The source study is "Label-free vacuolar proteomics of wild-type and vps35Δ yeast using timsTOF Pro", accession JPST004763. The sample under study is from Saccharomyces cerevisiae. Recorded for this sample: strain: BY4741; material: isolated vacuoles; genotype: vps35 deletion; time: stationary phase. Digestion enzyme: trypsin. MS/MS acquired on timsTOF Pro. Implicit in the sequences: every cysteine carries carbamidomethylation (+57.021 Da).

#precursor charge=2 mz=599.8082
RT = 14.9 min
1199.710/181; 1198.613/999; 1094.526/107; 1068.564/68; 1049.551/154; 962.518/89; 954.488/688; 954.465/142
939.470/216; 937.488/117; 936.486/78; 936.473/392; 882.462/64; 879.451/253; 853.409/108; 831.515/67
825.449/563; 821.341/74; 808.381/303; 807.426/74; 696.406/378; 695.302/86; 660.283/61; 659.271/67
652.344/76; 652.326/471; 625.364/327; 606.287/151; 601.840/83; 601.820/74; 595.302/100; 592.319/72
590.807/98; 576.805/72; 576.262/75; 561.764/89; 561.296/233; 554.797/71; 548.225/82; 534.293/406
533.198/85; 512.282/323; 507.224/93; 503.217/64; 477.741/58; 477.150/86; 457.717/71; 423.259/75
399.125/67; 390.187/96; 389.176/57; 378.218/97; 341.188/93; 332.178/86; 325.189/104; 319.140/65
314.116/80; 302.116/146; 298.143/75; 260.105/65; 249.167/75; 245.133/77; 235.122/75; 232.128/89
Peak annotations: 245.133 b2, 477.741 y8(2+), 503.217 b4, 512.282 y4, 534.293 y9(2+), 590.807 precursor-18(2+), 625.364 y5, 696.406 y6, 807.426 y7-18, 825.449 y7, 936.473 y8-18, 954.488 y8, 1049.551 y9-18, 1198.613 precursor
Peptide call: MLEEAIDHLK
Chance of being right: 99%
Mods: none
Backbone bonds with an ion: 6 of 9
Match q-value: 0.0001
Taxon: Saccharomyces cerevisiae
Observed mass: 1197.602 Da
Residues whose order the peaks leave open: D7-K10